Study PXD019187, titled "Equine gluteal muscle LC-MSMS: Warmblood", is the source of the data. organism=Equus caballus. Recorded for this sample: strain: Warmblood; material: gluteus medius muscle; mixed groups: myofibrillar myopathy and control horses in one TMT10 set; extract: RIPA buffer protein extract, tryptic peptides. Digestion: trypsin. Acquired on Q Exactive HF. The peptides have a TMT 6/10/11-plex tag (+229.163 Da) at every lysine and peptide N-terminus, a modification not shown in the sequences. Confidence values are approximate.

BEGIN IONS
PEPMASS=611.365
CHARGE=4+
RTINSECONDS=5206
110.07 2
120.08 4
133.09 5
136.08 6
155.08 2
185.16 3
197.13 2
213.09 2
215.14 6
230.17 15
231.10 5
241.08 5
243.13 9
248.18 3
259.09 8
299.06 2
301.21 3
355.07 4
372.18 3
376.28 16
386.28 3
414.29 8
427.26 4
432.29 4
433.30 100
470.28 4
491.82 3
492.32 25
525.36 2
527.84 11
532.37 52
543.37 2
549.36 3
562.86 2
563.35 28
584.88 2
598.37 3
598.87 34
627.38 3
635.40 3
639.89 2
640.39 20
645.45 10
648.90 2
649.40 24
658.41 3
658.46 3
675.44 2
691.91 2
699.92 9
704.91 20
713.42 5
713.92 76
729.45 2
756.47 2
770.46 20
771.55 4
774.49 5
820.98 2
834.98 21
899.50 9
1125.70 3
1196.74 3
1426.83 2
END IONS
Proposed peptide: AKLPDAAATELEELVGK (99%)
Chemical formula: C101[13C]12H191N22[15N]3O33 | Monoisotopic mass: 2441.4350 Da | Share of listed intensity explained: 83% | Bond coverage: 15 of 16 | Protein match: Vitamin D-binding protein (GC, F6T0P6) | Residues the ladder does not order: P4-D5
What each peak is: 376.28 y(1), 433.30 y(2), 532.37 y(3), 645.45 y(4), 774.49 y(5), 301.21 b(1), 658.46 b(2), 771.55 b(3), 386.28 b(3)^2+, 492.32 b(5)^2+, 527.84 b(6)^2+, 1125.70 b(7), 563.35 b(7)^2+, 1196.74 b(8), 598.87 b(8)^2+, 649.40 b(9)^2+, 1426.83 b(10), 713.92 b(10)^2+, 770.46 b(11)^2+, 834.98 b(12)^2+, 899.50 b(13)^2+, 640.39 b(9)-H2O^2+, 704.91 b(10)-H2O^2+, 213.09 int PD, 215.14 int EL-CO, 231.10 int TE, 241.08 int EE-H2O, 243.13 int EL, 259.09 int EE, 372.18 int ELE, 230.17 cleaved tag